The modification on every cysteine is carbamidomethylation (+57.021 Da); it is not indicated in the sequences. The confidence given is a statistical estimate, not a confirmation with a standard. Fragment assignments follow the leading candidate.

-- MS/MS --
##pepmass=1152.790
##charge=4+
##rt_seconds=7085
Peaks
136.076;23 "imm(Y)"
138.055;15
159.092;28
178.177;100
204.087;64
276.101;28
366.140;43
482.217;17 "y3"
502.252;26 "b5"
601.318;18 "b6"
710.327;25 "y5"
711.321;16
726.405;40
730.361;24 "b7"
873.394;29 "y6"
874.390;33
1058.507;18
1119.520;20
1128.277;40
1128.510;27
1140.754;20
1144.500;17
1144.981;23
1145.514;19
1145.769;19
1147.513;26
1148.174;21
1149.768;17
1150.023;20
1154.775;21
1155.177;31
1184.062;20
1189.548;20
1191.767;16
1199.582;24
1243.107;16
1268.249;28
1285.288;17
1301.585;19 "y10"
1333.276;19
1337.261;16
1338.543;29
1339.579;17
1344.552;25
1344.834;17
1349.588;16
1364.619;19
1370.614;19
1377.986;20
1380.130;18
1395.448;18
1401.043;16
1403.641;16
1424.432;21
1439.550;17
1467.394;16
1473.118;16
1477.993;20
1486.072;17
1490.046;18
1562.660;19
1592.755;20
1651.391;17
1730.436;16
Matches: {"VSDTVVEPYNATLSIHQLVENTDETYCIDN(deam)EALYDICFR": "35%"}

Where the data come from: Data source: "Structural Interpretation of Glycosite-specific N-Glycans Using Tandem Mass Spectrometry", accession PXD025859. The sample: organism: Mus musculus; material: brain; treatment: sialidase. Cleaved with trypsin. Measured on Orbitrap Fusion Lumos (HCD).